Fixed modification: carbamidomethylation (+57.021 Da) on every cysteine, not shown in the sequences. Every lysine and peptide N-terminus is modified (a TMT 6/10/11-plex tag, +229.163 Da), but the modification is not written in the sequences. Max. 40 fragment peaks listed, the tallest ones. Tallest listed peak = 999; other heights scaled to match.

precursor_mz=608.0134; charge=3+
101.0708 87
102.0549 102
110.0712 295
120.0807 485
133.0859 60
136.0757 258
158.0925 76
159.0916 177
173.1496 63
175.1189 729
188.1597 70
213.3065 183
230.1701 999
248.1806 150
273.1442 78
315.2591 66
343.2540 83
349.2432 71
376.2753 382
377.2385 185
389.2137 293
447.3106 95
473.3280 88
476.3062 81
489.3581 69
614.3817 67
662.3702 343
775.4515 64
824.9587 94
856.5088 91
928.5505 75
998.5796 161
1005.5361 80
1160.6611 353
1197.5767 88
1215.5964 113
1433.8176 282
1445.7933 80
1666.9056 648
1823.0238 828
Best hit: FVADLWKDVDR (99%)
Bonds covered: 6 of 10
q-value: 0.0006
Protein match: Myosin-11 (MYH11, P35749)
Position in protein: 614-624
Protein's organism: Homo sapiens
Peak annotations:
imm(F)	120.0807
y1-NH3	158.0925
imm(W)	159.0916
y1	175.1189
intact tag	230.1701
a1	349.2432
b1	377.2385
y3	389.2137
b2	476.3062
b4	662.3702
b5	775.4515
y7	1160.6611
b8	1433.8176
y10	1445.7933

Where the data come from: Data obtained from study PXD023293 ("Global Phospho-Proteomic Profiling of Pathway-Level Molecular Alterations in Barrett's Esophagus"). Biological source: Homo sapiens. The sample: material: esophageal biopsy; multiplexed: Barrett's esophagus, paired adjacent normal and non-Barrett's control biopsies. Digestion protease: trypsin. These spectra were measured on Q Exactive HF-X. Fragment m/z values are singly charged equivalents where a charge could be assigned, and as recorded otherwise.